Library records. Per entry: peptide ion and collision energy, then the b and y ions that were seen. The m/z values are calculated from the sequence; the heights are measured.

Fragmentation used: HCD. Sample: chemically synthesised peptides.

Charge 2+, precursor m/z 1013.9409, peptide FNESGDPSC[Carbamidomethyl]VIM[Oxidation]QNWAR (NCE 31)
175.119 100 y1
246.156 24 y2
262.119 59 b2
391.161 84 b3
432.235 14 y3
478.193 44 b4
517.266 3 y8²⁺
546.278 36 y4
650.242 42 b6
674.337 10 y5
746.837 18 y12²⁺
747.294 7 b7
775.348 11 y13²⁺
821.372 48 y6
834.326 11 b8
934.456 44 y7
940.407 16 y16²⁺
1033.525 24 y8
1206.510 3 b11

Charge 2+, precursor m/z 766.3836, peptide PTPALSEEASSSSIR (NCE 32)
175.119 19 y1
199.108 33 b2
288.203 1 y2
296.160 2 b3
354.188 2 y7²⁺
367.198 10 b4
375.235 1 y3
418.709 1 y8²⁺
462.267 14 y4
480.282 2 b5
483.230 1 y9²⁺
549.299 3 y5
567.314 5 b6
618.807 2 y12²⁺
636.331 17 y6
667.333 100 y13²⁺
707.368 23 y7
717.857 4 y14²⁺
825.399 1 b8
836.411 6 y8
896.436 1 b9
965.453 10 y9
1052.485 51 y10
1165.570 20 y11
1236.607 7 y12
1333.659 31 y13
1357.648 1 b14
1434.707 1 y14

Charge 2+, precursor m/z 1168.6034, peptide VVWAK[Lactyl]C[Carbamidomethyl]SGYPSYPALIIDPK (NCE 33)
147.113 33 y1
199.144 20 b2
244.166 100 y2
385.223 22 b3
456.261 41 b4
585.361 20 y5
607.345 71 y11²⁺
866.535 20 y8
1213.683 39 y11

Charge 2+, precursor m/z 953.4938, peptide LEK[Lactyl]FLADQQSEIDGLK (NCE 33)
147.113 18 y1
243.134 21 b2
260.197 3 y2
317.218 34 y3
432.245 32 y4
443.250 100 b3
545.329 25 y5
590.318 15 b4
674.372 13 y6
703.403 4 b5
761.404 33 y7
889.463 29 y8
889.467 29 b7
1017.521 18 y9
1017.525 18 b8
1132.548 46 y10
1203.585 73 y11
1316.669 54 y12
1463.738 35 y13
1663.854 3 y14

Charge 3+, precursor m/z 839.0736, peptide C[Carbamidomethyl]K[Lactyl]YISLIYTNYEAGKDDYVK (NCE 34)
147.113 89 y1
246.181 58 y2
361.154 11 b2
409.245 14 y3
448.230 9 y8²⁺
524.271 17 y4
594.283 100 y10²⁺
639.298 18 y5
701.828 9 y12²⁺
767.393 6 y6
783.360 11 y13²⁺
824.415 37 y7
839.902 23 y14²⁺
895.452 52 y8
896.444 20 y15²⁺
939.960 8 y16²⁺
1024.495 43 y9
1053.988 18 b17²⁺
1187.558 36 y10
1301.601 34 y11
1402.649 47 y12
1565.712 43 y13
1678.796 12 y14
1878.912 5 y16

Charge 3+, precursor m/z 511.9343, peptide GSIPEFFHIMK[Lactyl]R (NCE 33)
145.061 3 b2
175.119 34 y1
310.183 5 y4²⁺
375.235 13 y2
378.713 36 y5²⁺
452.247 13 y6²⁺
506.276 72 y3
525.781 34 y7²⁺
590.303 40 y8²⁺
619.360 66 y4
631.309 8 b6
638.829 100 y9²⁺
756.419 81 y5
903.487 39 y6
1050.555 45 y7
1179.598 15 y8

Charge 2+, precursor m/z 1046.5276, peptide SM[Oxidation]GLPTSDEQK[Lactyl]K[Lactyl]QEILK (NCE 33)
147.113 7 y1
235.075 43 b2
260.197 13 y2
292.096 100 b3
373.281 6 y3
405.180 14 b4
502.324 8 y4
603.281 2 b6
630.382 11 y5
830.498 14 y6
844.441 19 y13²⁺
860.391 2 b14²⁺
1030.614 12 y7
1158.673 8 y8
1262.557 2 b11
1287.715 7 y9
1402.742 7 y10
1489.774 13 y11
1590.822 5 y12
1687.875 49 y13
1857.980 2 y15

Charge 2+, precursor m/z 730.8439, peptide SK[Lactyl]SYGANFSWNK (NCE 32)
147.113 30 y1
261.156 27 y2
288.155 100 b2
375.187 90 b3
447.235 18 y3
534.267 36 y4
538.251 1 b4
587.270 7 y10²⁺
681.336 28 y5
795.378 37 y6
866.416 11 y7
923.437 63 y8
1014.453 1 b9
1086.500 39 y9
1173.532 76 y10

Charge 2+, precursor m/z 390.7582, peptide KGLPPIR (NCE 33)
175.119 46 y1
288.203 7 y2
385.256 100 y3